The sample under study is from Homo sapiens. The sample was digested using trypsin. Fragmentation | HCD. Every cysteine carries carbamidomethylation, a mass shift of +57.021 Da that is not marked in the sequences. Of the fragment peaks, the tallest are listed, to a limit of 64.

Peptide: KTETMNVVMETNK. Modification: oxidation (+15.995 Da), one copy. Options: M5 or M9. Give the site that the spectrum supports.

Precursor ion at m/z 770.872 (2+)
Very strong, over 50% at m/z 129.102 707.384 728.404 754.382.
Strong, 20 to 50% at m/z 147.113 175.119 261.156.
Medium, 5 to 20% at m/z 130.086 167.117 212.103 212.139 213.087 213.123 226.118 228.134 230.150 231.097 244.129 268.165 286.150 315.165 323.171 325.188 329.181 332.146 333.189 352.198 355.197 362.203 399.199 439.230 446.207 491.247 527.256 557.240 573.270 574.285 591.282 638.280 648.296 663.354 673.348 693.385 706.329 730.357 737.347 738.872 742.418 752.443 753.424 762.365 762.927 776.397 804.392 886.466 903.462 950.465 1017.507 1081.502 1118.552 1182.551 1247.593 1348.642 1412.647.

The peptide is KTETMNVVM[+15.9949]ETNK; the site is M9. It is M9, and not M5, that fits y5 at 638.280, y6 at 737.347 and b7 at 804.392.

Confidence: 99%
Fragment ions:
y1-H2O	129.10
y1-NH3	130.09
y1	147.11
b2-H2O	212.14
b2-NH3	213.12
b2	230.15
y2-NH3	244.13
y2	261.16
int. TET	332.15
y3	362.20
int. TMNV	446.21
y4	491.25
b5-H2O	573.27
y5-CH4SO	574.29
b5	591.28
y5	638.28
y6-CH4SO	673.35
y6	737.35
prec-CH4SO++	738.87
prec-NH3++	762.37
a7	776.40
b7	804.39
y8-CH4SO	886.47
b8	903.46
y8	950.47
y9-CH4SO	1017.51
y9	1081.50
y10-CH4SO	1118.55
y10	1182.55
y11-CH4SO	1247.59
y12-CH4SO	1348.64
y12	1412.65